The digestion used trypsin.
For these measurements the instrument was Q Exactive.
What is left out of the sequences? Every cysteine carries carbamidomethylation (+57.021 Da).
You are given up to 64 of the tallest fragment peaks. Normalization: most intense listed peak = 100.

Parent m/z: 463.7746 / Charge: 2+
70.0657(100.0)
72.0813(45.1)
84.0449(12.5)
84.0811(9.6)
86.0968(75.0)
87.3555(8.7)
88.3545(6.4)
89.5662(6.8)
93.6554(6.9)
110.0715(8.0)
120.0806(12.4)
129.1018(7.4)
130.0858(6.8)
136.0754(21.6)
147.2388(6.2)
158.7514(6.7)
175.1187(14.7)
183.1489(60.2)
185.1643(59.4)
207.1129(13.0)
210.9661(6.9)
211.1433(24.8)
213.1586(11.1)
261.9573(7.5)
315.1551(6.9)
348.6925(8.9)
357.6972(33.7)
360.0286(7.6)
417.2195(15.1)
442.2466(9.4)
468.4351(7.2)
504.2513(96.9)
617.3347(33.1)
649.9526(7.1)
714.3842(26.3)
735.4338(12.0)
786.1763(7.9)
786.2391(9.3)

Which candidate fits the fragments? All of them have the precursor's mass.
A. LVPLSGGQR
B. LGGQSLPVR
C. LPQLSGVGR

(A)
Compare the matched b and y ions: 7 for A, 1 for B and 2 for C.

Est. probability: 99%
Explained peaks: 70.0657 = immonium P; 72.0813 = immonium V; 84.0449 = immonium Q-NH3; 86.0968 = immonium L/I; 175.1187 = y1; 183.1489 = internal-PL-CO; 185.1643 = a2; 211.1433 = internal-PL; 213.1586 = b2; 348.6925 = y7-H2O++; 357.6972 = y7++; 417.2195 = y4; 504.2513 = y5; 617.3347 = y6; 714.3842 = y7